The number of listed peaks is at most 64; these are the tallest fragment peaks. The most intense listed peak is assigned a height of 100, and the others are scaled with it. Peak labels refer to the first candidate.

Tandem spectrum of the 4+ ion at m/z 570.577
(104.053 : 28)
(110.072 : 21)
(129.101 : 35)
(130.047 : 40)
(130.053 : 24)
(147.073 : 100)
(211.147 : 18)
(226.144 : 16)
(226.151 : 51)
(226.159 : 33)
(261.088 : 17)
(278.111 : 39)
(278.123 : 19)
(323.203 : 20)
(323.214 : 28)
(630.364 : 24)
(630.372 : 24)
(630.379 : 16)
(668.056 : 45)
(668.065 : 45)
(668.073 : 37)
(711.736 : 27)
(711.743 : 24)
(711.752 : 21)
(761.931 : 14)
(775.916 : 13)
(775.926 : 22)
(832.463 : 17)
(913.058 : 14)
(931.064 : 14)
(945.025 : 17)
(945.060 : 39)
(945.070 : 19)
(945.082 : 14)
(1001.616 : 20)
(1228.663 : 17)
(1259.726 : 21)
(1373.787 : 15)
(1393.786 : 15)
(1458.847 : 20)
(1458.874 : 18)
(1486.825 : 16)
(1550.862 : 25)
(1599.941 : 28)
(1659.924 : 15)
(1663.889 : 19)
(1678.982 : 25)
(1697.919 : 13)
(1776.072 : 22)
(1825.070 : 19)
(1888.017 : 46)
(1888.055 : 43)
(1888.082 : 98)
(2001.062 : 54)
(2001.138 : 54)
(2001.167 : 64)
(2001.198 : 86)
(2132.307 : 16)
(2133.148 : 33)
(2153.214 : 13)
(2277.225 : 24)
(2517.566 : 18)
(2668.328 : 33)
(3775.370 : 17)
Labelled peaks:
104.05	imm. M
130.05	y1-NH3
147.07	y1
211.15	b2
261.09	y2-NH3
278.11	y2
323.21	int PKP
630.36	b17+++
668.07	b18+++
711.74	b19+++
945.06	b17++
1001.62	b18++
1678.98	b15
1776.07	b16
2133.15	b19
Call: LPKPPKPVSKM(+15.99)RMATPLLMQ
Confidence in the match: low
Also possible: LPKPPKPVSKMRM(+15.99)ATPLLMQ (low)
Observed mass: 2278.279 Da

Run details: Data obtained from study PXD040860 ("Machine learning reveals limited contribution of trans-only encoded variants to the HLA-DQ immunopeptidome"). The sample material stems from Homo sapiens. These are peptides measured without any protease digest. For these measurements the instrument was TripleTOF 5600.